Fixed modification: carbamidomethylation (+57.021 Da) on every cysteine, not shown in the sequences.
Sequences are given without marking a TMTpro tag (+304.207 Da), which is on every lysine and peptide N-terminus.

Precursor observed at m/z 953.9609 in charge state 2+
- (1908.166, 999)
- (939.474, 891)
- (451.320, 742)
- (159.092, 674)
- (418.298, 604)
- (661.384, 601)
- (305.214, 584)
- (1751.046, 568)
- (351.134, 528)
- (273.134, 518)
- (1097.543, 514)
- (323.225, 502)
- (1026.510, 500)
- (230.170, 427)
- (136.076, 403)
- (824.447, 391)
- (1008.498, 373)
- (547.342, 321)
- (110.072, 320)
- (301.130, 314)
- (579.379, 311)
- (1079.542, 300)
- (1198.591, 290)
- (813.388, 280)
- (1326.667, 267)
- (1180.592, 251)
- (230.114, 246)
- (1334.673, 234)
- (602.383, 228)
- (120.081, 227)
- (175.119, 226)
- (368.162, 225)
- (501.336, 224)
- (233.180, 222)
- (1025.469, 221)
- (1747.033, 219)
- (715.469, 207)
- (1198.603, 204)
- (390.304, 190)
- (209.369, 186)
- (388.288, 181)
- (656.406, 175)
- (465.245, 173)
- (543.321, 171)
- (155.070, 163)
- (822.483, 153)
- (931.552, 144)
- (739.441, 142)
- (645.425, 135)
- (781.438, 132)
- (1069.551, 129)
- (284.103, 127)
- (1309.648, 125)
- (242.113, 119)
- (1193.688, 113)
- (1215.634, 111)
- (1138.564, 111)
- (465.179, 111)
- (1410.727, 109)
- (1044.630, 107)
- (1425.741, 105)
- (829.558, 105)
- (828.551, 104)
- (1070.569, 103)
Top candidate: IENYDSATQVNWY
Posterior probability: 99%
Calculated monoisotopic mass: 1905.9069 Da | Error: +0.2 ppm | Share of listed intensity explained: 38% | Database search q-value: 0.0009 | Cleavage: one end was not made by the enzyme
Ion assignments:
* 136.08 = imm Y
* 159.09 = imm W
* 305.21 = cleaved tag
* 368.16 = y(2)
* 390.30 = a(1)
* 418.30 = b(1)
* 465.18 = y(3)-17
* 547.34 = b(2)
* 661.38 = b(3)
* 824.45 = b(4)
* 939.47 = b(5)
* 1008.50 = b(6)-18
* 1026.51 = b(6)
* 1069.55 = a(7)
* 1079.54 = b(7)-18
* 1097.54 = b(7)
* 1198.59 = b(8)

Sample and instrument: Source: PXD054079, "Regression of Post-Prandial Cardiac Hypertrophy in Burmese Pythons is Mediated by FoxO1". Sample source (organism): Python bivittatus. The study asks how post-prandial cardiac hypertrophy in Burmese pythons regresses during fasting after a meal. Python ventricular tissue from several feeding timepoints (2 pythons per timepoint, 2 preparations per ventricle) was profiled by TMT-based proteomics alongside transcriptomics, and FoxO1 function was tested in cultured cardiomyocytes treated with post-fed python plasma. The peptides come from proteins digested with trypsin. Data were collected on Q Exactive HF-X. These are deconvoluted peaks, so an ion of higher charge, the precursor included, can appear at its 1+ m/z.